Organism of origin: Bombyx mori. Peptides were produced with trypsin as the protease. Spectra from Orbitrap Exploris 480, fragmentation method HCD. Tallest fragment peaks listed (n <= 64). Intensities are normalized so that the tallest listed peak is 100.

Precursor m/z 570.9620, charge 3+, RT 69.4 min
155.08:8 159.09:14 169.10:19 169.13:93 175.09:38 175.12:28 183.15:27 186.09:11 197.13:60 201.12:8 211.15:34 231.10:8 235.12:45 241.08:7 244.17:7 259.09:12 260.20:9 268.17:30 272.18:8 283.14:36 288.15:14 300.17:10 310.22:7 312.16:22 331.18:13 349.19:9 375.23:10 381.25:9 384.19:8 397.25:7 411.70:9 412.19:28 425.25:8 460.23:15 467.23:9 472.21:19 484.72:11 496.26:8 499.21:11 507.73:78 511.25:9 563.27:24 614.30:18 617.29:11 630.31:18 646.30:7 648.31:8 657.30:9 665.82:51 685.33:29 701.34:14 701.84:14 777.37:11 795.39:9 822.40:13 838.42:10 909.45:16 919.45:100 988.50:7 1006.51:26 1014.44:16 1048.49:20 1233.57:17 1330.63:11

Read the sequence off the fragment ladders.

In neutral form, the 3+ precursor at m/z 570.9620 has a mass of 1709.864 Da.

Take water plus a proton (19.018) as the start and read the y series from the C-terminus:
y1 175.12: +156.10 = R
y3 467.23: +292.11 = a gap (could be E + Y, in either order)
y4 614.30: +147.07 = F
y5 685.33: +71.03 = A
y6 822.40: +137.07 = H
y7 919.45: +97.05 = P
y8 1048.49: +129.04 = E
y10 1233.57: +185.08 = a gap (could be A + N, or G + Q, in either order)
y11 1330.63: +97.06 = P
From the last y ion to the whole peptide (MH+): 380.24 = residues left unassigned

b series, read from the N-terminus, starting from a proton (1.007):
b2 211.15: +210.14 = a gap (could be L/I + P, in either order)
b3 310.22: +99.07 = V
b4 381.25: +71.03 = A

Partial sequence: [210.14 Da]VAP[185.08 Da]EPHAF[292.11 Da]R.

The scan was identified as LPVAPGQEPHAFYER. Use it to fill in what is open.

210.14 Da is LP, whose residues add up to 210.137.
185.08 Da is GQ, whose residues add up to 185.080.
292.11 Da is YE, whose residues add up to 292.106.
The peptide's calculated mass is 1709.853 Da.

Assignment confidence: 99%
Assignments: 175.12 (y1); 467.23 (y3); 614.30 (y4); 685.33 (y5); 822.40 (y6); 411.70 (y6 2+); 919.45 (y7); 460.23 (y7 2+); 1048.49 (y8); 1233.57 (y10); 617.29 (y10 2+); 1330.63 (y11); 665.82 (y11 2+); 701.34 (y12 2+); 211.15 (b2); 310.22 (b3); 381.25 (b4); 657.30 (y11-NH3 2+); 183.15 (a2); 268.17 (int(PVA)); 283.14 (int(PGQ)); 412.19 (int(PGQE)); 646.30 (int(PGQEPH)); 701.84 (y12 2+ isotope)